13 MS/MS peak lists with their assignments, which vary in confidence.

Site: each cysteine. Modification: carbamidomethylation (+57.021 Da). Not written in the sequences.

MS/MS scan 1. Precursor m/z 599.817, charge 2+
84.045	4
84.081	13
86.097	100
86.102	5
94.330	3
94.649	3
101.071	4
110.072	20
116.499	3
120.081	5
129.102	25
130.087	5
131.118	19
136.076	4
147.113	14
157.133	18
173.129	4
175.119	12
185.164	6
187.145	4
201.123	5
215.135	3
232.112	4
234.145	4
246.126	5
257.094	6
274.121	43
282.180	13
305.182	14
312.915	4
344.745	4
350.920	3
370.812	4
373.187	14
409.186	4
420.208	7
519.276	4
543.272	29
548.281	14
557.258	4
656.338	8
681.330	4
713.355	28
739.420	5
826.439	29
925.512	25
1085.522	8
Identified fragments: 147.11 = y1 | 305.18 = y3 | 420.21 = y4 | 519.28 = y5 | 656.34 = y6 | 713.36 = y7 | 826.44 = y8 | 925.51 = y9 | 543.27 = y10++ | 274.12 = b2 | 373.19 = b3 | 129.10 = y1-H2O | 130.09 = y1-NH3 | 246.13 = a2 | 84.08 = immonium K-NH3 | 86.10 = immonium L/I | 110.07 = immonium H
Hits:
1. ICVLGHVDTGK: 0.99
Calculated monoisotopic mass: 1197.6176 Da; Share of listed intensity explained: 68%

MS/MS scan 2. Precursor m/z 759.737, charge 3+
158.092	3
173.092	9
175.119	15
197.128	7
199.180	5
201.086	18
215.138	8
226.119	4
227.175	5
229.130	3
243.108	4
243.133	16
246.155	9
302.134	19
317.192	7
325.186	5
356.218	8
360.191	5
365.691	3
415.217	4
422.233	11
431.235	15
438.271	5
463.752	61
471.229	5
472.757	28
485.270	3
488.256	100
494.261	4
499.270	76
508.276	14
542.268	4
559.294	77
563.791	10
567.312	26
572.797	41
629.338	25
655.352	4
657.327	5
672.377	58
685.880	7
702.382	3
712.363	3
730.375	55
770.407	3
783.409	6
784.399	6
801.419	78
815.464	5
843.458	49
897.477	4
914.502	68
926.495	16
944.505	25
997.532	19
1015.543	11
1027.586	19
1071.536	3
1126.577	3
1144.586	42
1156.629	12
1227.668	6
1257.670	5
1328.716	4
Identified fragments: 175.12 = y1 | 246.16 = y2 | 317.19 = y3 | 431.24 = y4 | 488.26 = y5 | 559.29 = y6 | 672.38 = y7 | 801.42 = y8 | 914.50 = y9 | 1027.59 = y10 | 1156.63 = y11 | 1227.67 = y12 | 1328.72 = y13 | 158.09 = y1-NH3 | 229.13 = y2-NH3 | 471.23 = y5-NH3 | 542.27 = y6-NH3 | 655.35 = y7-NH3 | 783.41 = y8-H2O | 784.40 = y8-NH3 | 897.48 = y9-NH3 | 173.09 = int TA | 197.13 = int LT-H2O | 199.18 = int IL-CO | 201.09 = int AE | 215.14 = int LT | 227.18 = int IL | 243.11 = int AGN | 243.13 = int LE | 302.13 = int TAE | 356.22 = int EIL | 415.22 = int LTAE
Hits:
1. (ac)-M(ox)AAVLEYLTAEILELAGNAAR: 0.90
Calculated monoisotopic mass: 2276.1722 Da; Share of listed intensity explained: 51%

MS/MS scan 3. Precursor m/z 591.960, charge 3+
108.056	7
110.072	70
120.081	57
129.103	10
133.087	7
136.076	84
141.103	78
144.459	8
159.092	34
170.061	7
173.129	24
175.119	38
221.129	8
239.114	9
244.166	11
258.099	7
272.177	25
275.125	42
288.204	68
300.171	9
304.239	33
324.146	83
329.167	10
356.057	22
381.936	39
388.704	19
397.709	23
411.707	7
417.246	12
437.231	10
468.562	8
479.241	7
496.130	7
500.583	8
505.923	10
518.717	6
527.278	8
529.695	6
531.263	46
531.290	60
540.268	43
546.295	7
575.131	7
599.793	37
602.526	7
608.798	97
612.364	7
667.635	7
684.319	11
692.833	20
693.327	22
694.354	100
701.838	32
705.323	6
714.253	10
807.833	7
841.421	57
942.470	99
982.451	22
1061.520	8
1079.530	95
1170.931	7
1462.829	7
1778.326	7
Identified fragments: 175.12 = y1 | 288.20 = y2 | 417.25 = y3 | 531.29 = y4 | 841.42 = y6 | 942.47 = y7 | 608.80 = y9++ | 701.84 = y10++ | 505.92 = y11+++ | 599.79 = y9-H2O++ | 692.83 = y10-H2O++ | 693.33 = y10-NH3++ | 239.11 = int HT | 272.18 = int IW-CO | 275.13 = int HH | 300.17 = int IW | 324.15 = int WH | 437.23 = int IWH | 110.07 = immonium H | 120.08 = immonium F | 136.08 = immonium Y | 159.09 = immonium W
Hits:
1. EKIWHHTFYNELR with an M+1 precursor: 0.65

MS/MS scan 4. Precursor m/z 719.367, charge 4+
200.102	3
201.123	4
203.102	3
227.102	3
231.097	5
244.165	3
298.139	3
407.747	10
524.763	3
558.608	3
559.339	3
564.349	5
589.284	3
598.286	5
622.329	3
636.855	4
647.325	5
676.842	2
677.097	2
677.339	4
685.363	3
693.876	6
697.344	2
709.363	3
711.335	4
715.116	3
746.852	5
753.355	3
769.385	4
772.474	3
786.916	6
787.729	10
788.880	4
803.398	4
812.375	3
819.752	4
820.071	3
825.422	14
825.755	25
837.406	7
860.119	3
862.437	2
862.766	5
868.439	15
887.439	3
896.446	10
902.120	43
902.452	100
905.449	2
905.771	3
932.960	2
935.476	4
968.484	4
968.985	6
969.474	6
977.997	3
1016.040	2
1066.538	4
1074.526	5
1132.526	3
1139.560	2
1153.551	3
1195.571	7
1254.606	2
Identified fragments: 407.75 = y6++ | 636.86 = y10++ | 693.88 = y11++ | 786.92 = y12++ | 868.44 = y13++ | 932.96 = y14++ | 968.48 = y15++ | 1074.53 = y17++ | 787.73 = y19+++ | 825.42 = y20+++ | 902.12 = y22+++ | 676.84 = y22++++ | 1139.56 = b11 | 685.36 = y11-NH3++ | 244.17 = a3 | 715.12 = p-NH3++++ | 677.10 = y22++++ 13C | 825.76 = y20+++ 13C | 902.45 = y22+++ 13C | 968.99 = y15++ 13C
Hits:
1. AVTELGRPDAEYWNSQKDLLEQRR: 0.90
Calculated monoisotopic mass: 2873.4420 Da; Share of listed intensity explained: 62%

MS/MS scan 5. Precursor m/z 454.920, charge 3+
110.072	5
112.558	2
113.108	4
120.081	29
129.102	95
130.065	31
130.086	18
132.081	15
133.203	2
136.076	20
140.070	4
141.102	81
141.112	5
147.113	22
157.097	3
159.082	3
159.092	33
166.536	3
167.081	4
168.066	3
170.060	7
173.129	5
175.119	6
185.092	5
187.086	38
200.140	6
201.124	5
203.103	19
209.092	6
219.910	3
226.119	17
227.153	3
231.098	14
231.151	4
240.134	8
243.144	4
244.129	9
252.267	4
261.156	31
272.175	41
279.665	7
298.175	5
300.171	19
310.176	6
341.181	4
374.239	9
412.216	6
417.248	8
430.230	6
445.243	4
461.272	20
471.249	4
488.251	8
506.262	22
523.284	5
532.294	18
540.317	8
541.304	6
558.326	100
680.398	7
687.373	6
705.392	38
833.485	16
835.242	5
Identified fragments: 147.11 = y1 | 261.16 = y2 | 374.24 = y3 | 461.27 = y4 | 558.33 = y5 | 279.67 = y5++ | 705.39 = y6 | 833.49 = y7 | 417.25 = y7++ | 532.29 = y9++ | 300.17 = b2 | 129.10 = y1-H2O | 130.09 = y1-NH3 | 243.14 = y2-H2O | 244.13 = y2-NH3 | 540.32 = y5-H2O | 541.30 = y5-NH3 | 687.37 = y6-H2O | 523.28 = y9-H2O++ | 272.18 = a2 | 157.10 = int PS-CO | 167.08 = int PS-H2O | 173.13 = int SL-CO | 185.09 = int PS | 201.12 = int SL | 203.10 = int TE-CO | 231.10 = int TE | 298.18 = int PSL | 445.24 = int FPSL | 506.26 = int TEKF | 120.08 = immonium F | 159.09 = immonium W
Hits:
1. LWTEKFPSLNK: 0.99
Calculated monoisotopic mass: 1361.7343 Da; Share of listed intensity explained: 66%

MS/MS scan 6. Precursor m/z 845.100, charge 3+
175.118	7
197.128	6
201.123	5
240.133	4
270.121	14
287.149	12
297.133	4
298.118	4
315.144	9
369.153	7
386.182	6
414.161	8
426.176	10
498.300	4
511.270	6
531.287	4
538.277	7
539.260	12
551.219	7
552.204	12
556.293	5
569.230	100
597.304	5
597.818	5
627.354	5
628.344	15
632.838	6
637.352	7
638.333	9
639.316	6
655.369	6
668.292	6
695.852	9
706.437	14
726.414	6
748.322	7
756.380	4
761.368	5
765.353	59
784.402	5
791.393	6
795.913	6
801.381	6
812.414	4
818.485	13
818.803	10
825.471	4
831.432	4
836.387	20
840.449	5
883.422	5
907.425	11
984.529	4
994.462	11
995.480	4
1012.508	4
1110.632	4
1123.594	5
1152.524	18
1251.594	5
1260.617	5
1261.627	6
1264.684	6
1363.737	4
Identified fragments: 270.12 = y2 | 569.23 = y5 | 668.29 = y6 | 765.35 = y7 | 836.39 = y8 | 907.43 = y9 | 994.46 = y10 | 1152.52 = y12 | 1251.59 = y13 | 761.37 = y16++ | 315.14 = b2 | 386.18 = b3 | 556.29 = b5 | 784.40 = b7 | 551.22 = y5-H2O | 552.20 = y5-NH3 | 748.32 = y7-NH3 | 297.13 = b2-H2O | 298.12 = b2-NH3 | 369.15 = b3-NH3 | 426.18 = b4-NH3 | 538.28 = b5-H2O | 539.26 = b5-NH3 | 637.35 = b6-H2O | 638.33 = b6-NH3 | 632.84 = b12-NH3++ | 1363.74 = b13-NH3 | 840.45 = b17-NH3++ | 287.15 = a2 | 197.13 = int PV | 240.13 = int AAP | 414.16 = int PSDN
Hits:
1. QWAGLVEKVQAAVGTSAAPVPSDNH with an M+1 precursor: 0.90
Calculated monoisotopic mass: 2531.2769 Da; Share of listed intensity explained: 67%

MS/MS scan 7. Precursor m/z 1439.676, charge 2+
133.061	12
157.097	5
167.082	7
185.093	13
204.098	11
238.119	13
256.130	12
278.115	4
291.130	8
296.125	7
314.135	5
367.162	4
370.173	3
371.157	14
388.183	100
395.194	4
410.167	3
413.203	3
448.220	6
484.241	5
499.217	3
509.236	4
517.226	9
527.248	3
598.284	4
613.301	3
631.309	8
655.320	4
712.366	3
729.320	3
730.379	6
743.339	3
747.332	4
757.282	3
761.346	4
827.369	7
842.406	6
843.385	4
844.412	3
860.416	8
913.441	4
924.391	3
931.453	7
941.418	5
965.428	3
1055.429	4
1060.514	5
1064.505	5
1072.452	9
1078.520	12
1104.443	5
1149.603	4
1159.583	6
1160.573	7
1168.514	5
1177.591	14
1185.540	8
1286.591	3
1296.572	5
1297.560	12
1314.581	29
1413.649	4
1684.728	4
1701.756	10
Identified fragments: 133.06 = y1 | 204.10 = y2 | 291.13 = y3 | 388.18 = y4 | 517.23 = y5 | 1701.76 = y16 | 448.22 = b4 | 761.35 = b7 | 860.42 = b8 | 931.45 = b9 | 1078.52 = b10 | 1177.59 = b11 | 370.17 = y4-H2O | 371.16 = y4-NH3 | 499.22 = y5-H2O | 1684.73 = y16-NH3 | 743.34 = b7-H2O | 842.41 = b8-H2O | 843.39 = b8-NH3 | 913.44 = b9-H2O | 1060.51 = b10-H2O | 1159.58 = b11-H2O | 1160.57 = b11-NH3 | 1149.60 = a11 | 157.10 = int PS-CO | 167.08 = int PS-H2O | 185.09 = int PS | 238.12 = int PSA-H2O | 256.13 = int PSA | 278.12 = int YN | 296.13 = int PDT-H2O | 314.14 = int PDT | 413.20 = int PDTV | 484.24 = int PDTVA | 631.31 = int PDTVAF | 655.32 = int PISGWN
Hits:
1. IGYNPDTVAFVPISGWNGDNMLEPSAN: 0.90
Calculated monoisotopic mass: 2877.3280 Da; Share of listed intensity explained: 70%

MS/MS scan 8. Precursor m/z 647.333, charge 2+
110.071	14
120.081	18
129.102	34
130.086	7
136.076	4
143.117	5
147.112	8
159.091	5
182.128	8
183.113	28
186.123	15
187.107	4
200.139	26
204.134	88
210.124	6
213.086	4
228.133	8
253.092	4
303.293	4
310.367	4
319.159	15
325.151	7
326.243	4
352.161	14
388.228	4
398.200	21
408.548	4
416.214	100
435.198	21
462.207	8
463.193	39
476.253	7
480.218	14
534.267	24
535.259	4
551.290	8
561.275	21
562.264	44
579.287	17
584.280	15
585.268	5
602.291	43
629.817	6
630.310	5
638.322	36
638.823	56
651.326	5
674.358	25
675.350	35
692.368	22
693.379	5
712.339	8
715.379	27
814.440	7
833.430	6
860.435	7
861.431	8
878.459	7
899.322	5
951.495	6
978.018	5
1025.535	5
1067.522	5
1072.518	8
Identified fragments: 147.11 = y1 | 204.13 = y2 | 319.16 = y3 | 416.21 = y4 | 602.29 = y5 | 715.38 = y6 | 814.44 = y7 | 951.50 = y8 | 476.25 = y8++ | 228.13 = b2 | 480.22 = b4 | 579.29 = b5 | 692.37 = b6 | 878.46 = b7 | 129.10 = y1-H2O | 130.09 = y1-NH3 | 186.12 = y2-H2O | 187.11 = y2-NH3 | 398.20 = y4-H2O | 584.28 = y5-H2O | 585.27 = y5-NH3 | 210.12 = b2-H2O | 325.15 = b3-H2O | 462.21 = b4-H2O | 463.19 = b4-NH3 | 561.28 = b5-H2O | 562.26 = b5-NH3 | 674.36 = b6-H2O | 675.35 = b6-NH3 | 860.44 = b7-H2O | 861.43 = b7-NH3 | 1072.52 = b9-H2O | 200.14 = a2 | 551.29 = a5 | 638.32 = p-H2O++ | 638.82 = p-NH3++ | 213.09 = int PD | 253.09 = int DH | 352.16 = int VDH | 110.07 = immonium H | 159.09 = immonium W
Hits:
1. QVDHVIWPDGK: 0.99
Calculated monoisotopic mass: 1292.6513 Da; Share of listed intensity explained: 82%

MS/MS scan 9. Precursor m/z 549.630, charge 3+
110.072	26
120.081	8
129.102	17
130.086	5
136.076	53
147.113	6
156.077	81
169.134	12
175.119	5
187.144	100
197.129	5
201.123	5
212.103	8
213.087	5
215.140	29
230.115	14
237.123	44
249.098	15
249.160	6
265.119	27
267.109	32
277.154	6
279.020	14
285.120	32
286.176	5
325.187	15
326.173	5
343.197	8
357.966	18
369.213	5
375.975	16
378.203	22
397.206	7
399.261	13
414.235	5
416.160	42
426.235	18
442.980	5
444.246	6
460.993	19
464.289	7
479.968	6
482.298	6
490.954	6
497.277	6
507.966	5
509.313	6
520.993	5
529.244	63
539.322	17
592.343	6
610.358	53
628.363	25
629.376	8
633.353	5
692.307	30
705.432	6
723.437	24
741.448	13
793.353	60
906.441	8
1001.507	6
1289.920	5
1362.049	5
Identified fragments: 156.08 = y1 | 285.12 = y2 | 416.16 = y3 | 529.24 = y4 | 692.31 = y5 | 793.35 = y6 | 906.44 = y7 | 215.14 = b2 | 343.20 = b3 | 444.25 = b4 | 628.36 = b6 | 741.45 = b7 | 267.11 = y2-H2O | 1001.51 = y8-H2O | 197.13 = b2-H2O | 325.19 = b3-H2O | 326.17 = b3-NH3 | 426.24 = b4-H2O | 539.32 = b5-H2O | 610.36 = b6-H2O | 723.44 = b7-H2O | 187.14 = a2 | 212.10 = int QT-H2O | 230.12 = int QT | 237.12 = int TY-CO | 249.16 = int YL-CO | 265.12 = int TY | 277.15 = int YL | 286.18 = int TIA | 378.20 = int ITY | 399.26 = int TIAL | 414.24 = int QTIA | 110.07 = immonium H | 136.08 = immonium Y
Hits:
1. TIQTIALITYLMEH: 0.99
Calculated monoisotopic mass: 1645.8749 Da; Share of listed intensity explained: 79%

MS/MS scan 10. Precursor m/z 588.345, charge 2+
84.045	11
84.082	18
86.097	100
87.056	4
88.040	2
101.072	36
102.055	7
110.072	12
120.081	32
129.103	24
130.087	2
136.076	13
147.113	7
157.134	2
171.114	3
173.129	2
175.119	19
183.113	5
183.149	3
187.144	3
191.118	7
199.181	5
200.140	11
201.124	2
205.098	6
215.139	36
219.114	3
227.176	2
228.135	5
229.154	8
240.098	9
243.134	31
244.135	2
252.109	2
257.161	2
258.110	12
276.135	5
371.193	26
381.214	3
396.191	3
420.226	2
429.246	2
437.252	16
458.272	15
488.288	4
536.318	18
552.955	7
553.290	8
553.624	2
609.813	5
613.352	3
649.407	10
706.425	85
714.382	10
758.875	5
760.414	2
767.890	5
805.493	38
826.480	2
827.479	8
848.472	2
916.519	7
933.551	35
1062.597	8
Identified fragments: 175.12 = y1 | 437.25 = y3 | 536.32 = y4 | 649.41 = y5 | 706.43 = y6 | 805.49 = y7 | 933.55 = y8 | 1062.60 = y9 | 243.13 = b2 | 371.19 = b3 | 257.16 = y2-NH3 | 420.23 = y3-NH3 | 916.52 = y8-NH3 | 215.14 = a2 | 171.11 = int GL | 200.14 = int QV-CO | 228.14 = int QV | 240.10 = int EQ-H2O | 258.11 = int EQ | 84.05 = immonium E-H2O | 86.10 = immonium L/I | 101.07 = immonium Q | 102.06 = immonium E | 136.08 = immonium Y
Hits:
1. IEQVGLVYVR: 0.99
Calculated monoisotopic mass: 1174.6710 Da; Share of listed intensity explained: 69%

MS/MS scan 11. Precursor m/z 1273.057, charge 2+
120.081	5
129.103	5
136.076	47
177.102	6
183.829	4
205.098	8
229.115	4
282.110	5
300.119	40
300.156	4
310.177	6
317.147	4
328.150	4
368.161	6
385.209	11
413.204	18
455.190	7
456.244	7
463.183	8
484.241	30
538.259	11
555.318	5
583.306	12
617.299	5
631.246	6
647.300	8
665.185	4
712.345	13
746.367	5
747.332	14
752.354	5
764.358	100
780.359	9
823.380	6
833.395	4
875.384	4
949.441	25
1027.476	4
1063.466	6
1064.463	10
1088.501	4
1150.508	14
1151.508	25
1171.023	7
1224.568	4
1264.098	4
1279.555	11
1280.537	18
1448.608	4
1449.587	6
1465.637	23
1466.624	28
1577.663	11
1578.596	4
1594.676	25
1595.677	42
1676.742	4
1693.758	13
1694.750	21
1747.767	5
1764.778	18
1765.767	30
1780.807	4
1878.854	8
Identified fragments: 310.18 = y2 | 538.26 = y4 | 764.36 = y6 | 949.44 = y8 | 1063.47 = y9 | 1150.51 = y10 | 1279.56 = y11 | 1465.64 = y12 | 1594.68 = y13 | 1693.76 = y14 | 1780.81 = y15 | 1878.85 = b16 | 129.10 = y1-H2O | 875.38 = y7-NH3 | 1448.61 = y12-NH3 | 1577.66 = y13-NH3 | 1676.74 = y14-NH3 | 747.33 = b6-H2O | 282.11 = int PSD-H2O | 300.12 = int PSD | 413.20 = int PSDI | 455.19 = int PENN | 463.18 = int YPSD | 120.08 = immonium F | 136.08 = immonium Y | 1595.68 = y13 13C | 1694.75 = y14 13C
Hits:
1. (ac)-FYPSDISVEWESNGQPENNYK: 0.99
Calculated monoisotopic mass: 2544.1081 Da; Share of listed intensity explained: 59%

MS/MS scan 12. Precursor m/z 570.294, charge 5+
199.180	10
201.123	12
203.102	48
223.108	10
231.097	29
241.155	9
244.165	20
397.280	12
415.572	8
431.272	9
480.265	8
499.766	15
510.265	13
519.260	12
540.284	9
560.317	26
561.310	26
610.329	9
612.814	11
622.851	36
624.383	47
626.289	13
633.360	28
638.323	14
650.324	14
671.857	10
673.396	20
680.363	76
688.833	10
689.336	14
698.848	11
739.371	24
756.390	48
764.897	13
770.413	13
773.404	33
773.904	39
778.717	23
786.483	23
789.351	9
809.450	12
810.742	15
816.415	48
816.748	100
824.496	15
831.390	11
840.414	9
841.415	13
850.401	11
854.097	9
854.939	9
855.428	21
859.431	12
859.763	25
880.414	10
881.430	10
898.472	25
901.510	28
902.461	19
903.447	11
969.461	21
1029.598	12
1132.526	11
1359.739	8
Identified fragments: 431.27 = y3 | 560.32 = y4 | 673.40 = y5 | 786.48 = y6 | 901.51 = y7 | 1029.60 = y8 | 622.85 = y10++ | 415.57 = y10+++ | 1359.74 = y11 | 680.36 = y11++ | 773.40 = y12++ | 854.94 = y13++ | 778.72 = y19+++ | 816.42 = y20+++ | 859.43 = y21+++ | 671.86 = y11-NH3++ | 764.90 = y12-NH3++ | 244.17 = a3 | 773.90 = y12++ 13C | 816.75 = y20+++ 13C | 859.76 = y21+++ 13C
Hits:
1. AVTELGRPDAEYWN(deam)SQKDLLEQKR: 0.98
Calculated monoisotopic mass: 2846.4199 Da; Share of listed intensity explained: 45%

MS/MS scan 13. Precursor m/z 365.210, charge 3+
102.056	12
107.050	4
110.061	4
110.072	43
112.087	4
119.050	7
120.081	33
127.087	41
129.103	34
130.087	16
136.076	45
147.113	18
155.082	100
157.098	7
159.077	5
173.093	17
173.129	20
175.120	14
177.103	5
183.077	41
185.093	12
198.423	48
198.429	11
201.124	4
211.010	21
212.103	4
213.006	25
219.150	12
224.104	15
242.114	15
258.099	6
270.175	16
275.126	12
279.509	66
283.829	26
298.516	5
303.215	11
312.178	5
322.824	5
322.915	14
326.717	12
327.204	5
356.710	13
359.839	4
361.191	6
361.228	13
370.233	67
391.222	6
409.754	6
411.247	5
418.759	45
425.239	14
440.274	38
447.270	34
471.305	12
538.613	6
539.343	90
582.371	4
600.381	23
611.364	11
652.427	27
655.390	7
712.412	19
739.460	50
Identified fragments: 147.11 = y1 | 303.22 = y2 | 440.27 = y3 | 539.34 = y4 | 270.18 = y4++ | 652.43 = y5 | 326.72 = y5++ | 739.46 = y6 | 370.23 = y6++ | 418.76 = y7++ | 279.51 = y7+++ | 447.27 = y8++ | 298.52 = y8+++ | 129.10 = y1-H2O | 130.09 = y1-NH3 | 361.23 = y6-H2O++ | 409.75 = y7-H2O++ | 183.08 = b2-H2O | 102.06 = a1 | 173.09 = a2 | 127.09 = int GP-CO | 155.08 = int GP | 157.10 = int PS-CO | 173.13 = int SI-CO | 185.09 = int PS | 201.12 = int SI | 224.10 = int GPS-H2O | 242.11 = int GPS | 110.07 = immonium H | 112.09 = immonium R-NH3
Hits:
1. EAGPSIVHRK: 0.99
Calculated monoisotopic mass: 1092.6040 Da; Share of listed intensity explained: 67%

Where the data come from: Biological source: Homo sapiens. Fragmentation type: HCD.